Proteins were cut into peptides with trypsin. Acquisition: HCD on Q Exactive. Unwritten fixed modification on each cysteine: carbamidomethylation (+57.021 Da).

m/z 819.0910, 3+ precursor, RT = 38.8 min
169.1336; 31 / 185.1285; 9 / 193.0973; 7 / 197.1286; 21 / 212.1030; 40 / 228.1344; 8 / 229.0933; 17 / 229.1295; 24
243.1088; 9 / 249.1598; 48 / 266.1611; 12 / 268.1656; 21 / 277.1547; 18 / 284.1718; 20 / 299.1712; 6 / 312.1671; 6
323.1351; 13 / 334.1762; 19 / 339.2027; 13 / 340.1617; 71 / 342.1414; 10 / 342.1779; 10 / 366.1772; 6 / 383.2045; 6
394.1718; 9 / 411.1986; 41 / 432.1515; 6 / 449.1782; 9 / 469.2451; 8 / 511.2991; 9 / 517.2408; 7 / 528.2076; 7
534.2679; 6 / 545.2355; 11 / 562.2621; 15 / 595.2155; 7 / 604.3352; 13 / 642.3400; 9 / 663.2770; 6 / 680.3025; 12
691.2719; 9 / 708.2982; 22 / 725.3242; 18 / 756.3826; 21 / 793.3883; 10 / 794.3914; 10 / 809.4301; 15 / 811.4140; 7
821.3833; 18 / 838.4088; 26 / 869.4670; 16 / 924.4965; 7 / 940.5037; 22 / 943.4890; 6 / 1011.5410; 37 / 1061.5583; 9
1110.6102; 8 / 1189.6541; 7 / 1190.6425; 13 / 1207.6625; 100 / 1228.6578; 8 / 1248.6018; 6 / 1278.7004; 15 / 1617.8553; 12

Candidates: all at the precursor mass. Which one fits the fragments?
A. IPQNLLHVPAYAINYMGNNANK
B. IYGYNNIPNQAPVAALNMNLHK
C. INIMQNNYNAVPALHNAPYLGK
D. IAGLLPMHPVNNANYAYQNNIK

Pick B, IYGYNNIPNQAPVAALNMNLHK. The counts of b and y ions that match are 1 for A, 18 for B, 1 for C and 1 for D.

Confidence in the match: 0.99
Peaks accounted for:
169.1336,int. PV-CO
185.1285,int. AL
197.1286,int. PV
212.1030,int. PN
228.1344,int. NI
229.0933,int. NN
243.1088,int. NQ
249.1598,a2
266.1611,y2-H2O
268.1656,int. APV
277.1547,b2
284.1718,y2
299.1712,int. ALN
334.1762,b3
339.2027,int. APVA
340.1617,int. PNQ
342.1779,int. NNI
411.1986,int. PNQA
449.1782,int. GYNN
511.2991,y4
604.3352,y11²⁺
642.3400,y5
708.2982,b6-NH3
725.3242,b6
756.3826,y6
809.4301,y15²⁺
821.3833,b7-NH3
838.4088,b7
869.4670,y7
940.5037,y8
1011.5410,y9
1110.6102,y10
1190.6425,y11-NH3
1207.6625,y11
1248.6018,b11
1278.7004,y12
1617.8553,y15